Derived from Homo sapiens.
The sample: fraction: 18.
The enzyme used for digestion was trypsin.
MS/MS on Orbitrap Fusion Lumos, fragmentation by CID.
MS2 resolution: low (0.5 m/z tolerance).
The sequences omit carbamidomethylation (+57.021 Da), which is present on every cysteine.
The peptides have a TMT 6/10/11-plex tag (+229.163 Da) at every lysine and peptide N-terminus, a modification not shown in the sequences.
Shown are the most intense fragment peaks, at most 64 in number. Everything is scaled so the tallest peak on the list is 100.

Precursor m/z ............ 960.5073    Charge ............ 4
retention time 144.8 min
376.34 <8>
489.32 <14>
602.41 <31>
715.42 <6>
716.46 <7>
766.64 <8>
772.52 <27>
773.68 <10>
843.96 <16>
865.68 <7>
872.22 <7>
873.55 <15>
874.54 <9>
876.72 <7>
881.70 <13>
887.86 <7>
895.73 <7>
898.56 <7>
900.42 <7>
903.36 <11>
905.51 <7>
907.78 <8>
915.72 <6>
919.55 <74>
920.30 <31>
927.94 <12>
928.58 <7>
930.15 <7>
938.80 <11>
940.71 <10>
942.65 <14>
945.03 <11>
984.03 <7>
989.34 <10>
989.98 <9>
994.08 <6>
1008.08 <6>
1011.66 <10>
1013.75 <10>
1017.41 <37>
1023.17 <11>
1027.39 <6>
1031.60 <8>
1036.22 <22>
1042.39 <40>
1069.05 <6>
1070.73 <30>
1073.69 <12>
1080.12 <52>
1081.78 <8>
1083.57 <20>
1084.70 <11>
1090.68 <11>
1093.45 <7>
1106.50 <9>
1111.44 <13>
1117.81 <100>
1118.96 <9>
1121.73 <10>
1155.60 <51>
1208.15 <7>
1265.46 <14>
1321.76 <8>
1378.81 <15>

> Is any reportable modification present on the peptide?
Yes, record oxidation on M8.

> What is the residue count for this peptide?
Residues: 30.

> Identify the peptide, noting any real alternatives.
1) FVSAIEGM(+15.99)HPNQEDHETFVDINPLTGIILK 99%

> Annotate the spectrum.
y1 376.34, y2 489.32, y3 602.41, y4 715.42, y5 772.52, y5 13C 773.68, y6 873.55, y6 13C 874.54, b21^3 881.70, a7 905.51, b22^3 919.55, y15-H2O^2 942.65, b25^3 1023.17, y25^3 1031.60, b26^3 1042.39, b27^3 1080.12, y8 1083.57, b28^3 1117.81, b20^2 1265.46, b21^2 1321.76, b22^2 1378.81

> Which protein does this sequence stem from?
Lysosome membrane protein 2 (SCARB2, Q14108), residues 349 to 378.

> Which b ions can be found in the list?
b20, b21, b22, b25, b26, b27 and b28.